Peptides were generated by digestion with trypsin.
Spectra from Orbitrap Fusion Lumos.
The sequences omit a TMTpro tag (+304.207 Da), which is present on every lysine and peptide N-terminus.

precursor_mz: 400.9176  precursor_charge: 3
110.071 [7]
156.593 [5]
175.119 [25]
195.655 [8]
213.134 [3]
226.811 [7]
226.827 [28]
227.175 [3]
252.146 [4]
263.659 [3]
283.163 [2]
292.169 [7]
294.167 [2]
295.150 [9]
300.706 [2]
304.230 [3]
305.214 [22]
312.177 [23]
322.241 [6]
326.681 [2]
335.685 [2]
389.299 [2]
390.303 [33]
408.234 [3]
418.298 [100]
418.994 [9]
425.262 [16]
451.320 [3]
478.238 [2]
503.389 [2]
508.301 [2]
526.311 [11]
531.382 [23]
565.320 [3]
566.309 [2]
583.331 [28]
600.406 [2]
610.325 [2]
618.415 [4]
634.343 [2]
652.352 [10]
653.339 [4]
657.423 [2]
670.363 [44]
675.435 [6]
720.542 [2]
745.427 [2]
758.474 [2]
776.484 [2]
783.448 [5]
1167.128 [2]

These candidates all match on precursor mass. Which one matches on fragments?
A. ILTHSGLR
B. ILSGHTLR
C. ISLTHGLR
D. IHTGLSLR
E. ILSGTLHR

E, which is ILSGTLHR.

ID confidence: secure
Labelled peaks:
mz,ion
418.30,b1
670.36,y6
390.30,a1
583.33,y5
175.12,y1
531.38,b2
312.18,y2
305.21,whole tag
425.26,y3
526.31,y4
652.35,y6-H2O
295.15,y2-NH3
292.17,y5²⁺
110.07,imm(H)
675.44,b4
783.45,y7
156.59,y2²⁺
618.42,b3
653.34,y6-NH3
263.66,y4²⁺
408.23,y3-NH3
565.32,y5-H2O
213.13,y3²⁺
326.68,y6-H2O²⁺
758.47,b5-H2O
294.17,y2-H2O
600.41,b3-H2O
283.16,y5-H2O²⁺
566.31,y5-NH3
657.42,b4-H2O
503.39,a2
335.69,y6²⁺
508.30,y4-H2O
776.48,b5